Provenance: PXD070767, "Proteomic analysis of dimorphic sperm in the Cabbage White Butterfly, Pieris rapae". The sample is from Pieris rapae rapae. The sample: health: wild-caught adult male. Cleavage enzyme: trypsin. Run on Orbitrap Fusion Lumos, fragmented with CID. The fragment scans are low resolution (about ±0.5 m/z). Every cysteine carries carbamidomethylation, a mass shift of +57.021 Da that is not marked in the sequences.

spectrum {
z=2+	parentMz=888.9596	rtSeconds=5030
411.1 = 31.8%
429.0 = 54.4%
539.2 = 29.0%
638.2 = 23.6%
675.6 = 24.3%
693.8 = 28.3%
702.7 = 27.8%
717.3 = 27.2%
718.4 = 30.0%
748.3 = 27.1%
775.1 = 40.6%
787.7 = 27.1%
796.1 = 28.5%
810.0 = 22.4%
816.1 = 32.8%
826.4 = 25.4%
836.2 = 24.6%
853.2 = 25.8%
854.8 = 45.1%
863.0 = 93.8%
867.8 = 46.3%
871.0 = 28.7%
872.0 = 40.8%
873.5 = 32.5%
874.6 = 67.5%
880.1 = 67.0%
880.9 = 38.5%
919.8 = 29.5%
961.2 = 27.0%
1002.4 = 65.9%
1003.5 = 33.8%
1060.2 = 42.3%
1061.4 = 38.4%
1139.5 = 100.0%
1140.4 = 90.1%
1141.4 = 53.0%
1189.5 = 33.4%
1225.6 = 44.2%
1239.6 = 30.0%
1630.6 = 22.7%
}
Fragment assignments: 717.3: y_6, 1002.4: y_9 +DAV, 1139.5: y_10 +H, 748.3: y_13++ +EQV, 411.1: b_4, 539.2: b_5 +Q, 638.2: b_6 +V, 775.1: b_7 +H, 961.2: b_9 +DA, 1060.2: b_10 +V, 1189.5: b_11 +E, 702.7: b_13++ +QS, 1630.6: b_15 +LL, 796.1: y_14-H2O++, 693.8: b_13-H2O++, 816.1: y_7 or b_15++, 880.1: prec-H2O++, 1003.5: y_9 M+1, 1140.4: y_10 M+1
Assignment: (-17.03)-QGLEQVHDAVEQSLLK
Match confidence: secure
PTMs: cyclisation to pyroglutamate on the N-terminus
Elemental formula: C77H125N21O27
Theoretical neutral mass: 1775.9054 Da
Precursor error: -0.4 ppm
Explained intensity: 49%
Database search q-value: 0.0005
Observed mass: 1775.905 Da
Order taken from the database: Q1-L3, D8-A9, Q12-S13